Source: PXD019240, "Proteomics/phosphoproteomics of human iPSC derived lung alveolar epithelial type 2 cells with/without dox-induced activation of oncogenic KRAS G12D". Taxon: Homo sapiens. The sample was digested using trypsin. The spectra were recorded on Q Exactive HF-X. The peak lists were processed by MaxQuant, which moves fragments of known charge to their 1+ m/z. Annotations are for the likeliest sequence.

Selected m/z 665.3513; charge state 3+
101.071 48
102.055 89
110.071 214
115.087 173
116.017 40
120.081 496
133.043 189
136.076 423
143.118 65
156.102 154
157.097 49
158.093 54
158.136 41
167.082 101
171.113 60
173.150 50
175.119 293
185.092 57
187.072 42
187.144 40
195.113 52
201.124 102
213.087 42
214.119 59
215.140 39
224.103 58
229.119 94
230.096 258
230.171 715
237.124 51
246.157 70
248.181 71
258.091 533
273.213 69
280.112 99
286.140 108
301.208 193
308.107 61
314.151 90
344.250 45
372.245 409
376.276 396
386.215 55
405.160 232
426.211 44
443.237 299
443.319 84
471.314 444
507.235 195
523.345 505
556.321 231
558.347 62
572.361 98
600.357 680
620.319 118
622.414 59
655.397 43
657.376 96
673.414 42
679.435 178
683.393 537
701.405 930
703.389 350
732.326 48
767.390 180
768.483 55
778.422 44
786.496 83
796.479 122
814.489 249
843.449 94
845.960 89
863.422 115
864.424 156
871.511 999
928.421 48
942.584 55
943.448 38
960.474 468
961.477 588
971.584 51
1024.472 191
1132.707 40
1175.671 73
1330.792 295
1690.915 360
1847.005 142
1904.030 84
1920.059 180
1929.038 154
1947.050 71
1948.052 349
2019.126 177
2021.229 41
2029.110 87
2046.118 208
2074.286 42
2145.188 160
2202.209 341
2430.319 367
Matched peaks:
| m/z | ion |
|---|---|
| 102.055 | immonium E |
| 120.081 | immonium F |
| 133.043 | immonium C(cam) |
| 158.093 | y1-NH3 |
| 175.119 | y1 |
| 230.171 | cleaved tag |
| 246.157 | y2 |
| 273.213 | a1 |
| 301.208 | b1 |
| 344.250 | a2 |
| 372.245 | b2 |
| 386.215 | y4-CH4SO |
| 405.160 | internal PC[Carbamidomethyl]F |
| 443.237 | y5-CH4SO |
| 443.319 | a3 |
| 471.314 | b3 |
| 507.235 | y5 |
| 556.321 | y6-CH4SO |
| 572.361 | a4 |
| 600.357 | b4 |
| 620.319 | y6 |
| 673.414 | a5 |
| 683.393 | b5-H2O |
| 701.405 | b5 |
| 703.389 | y7-CH4SO |
| 767.390 | y7 |
| 786.496 | a6 |
| 796.479 | b6-H2O |
| 814.489 | b6 |
| 863.422 | y8-CH4SO |
| 871.511 | b7 |
| 960.474 | y9-CH4SO |
| 1024.472 | y9 |
Proposed peptide: [TMT6plex]-AAVETLGVPC[Carbamidomethyl]FLGGM[Oxidation]AR, probability 99%
Modified residues: a TMT 6/10/11-plex tag on the N-terminus, carbamidomethylation on C10 and oxidation on M15
Theoretical neutral mass: 1993.0328 Da
Share of listed intensity explained: 51%
Cleavages seen: 13 of 16
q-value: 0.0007
Protein match: 2-hydroxyacyl-CoA lyase 2 (ILVBL, A1L0T0)
Observed mass: 1993.032 Da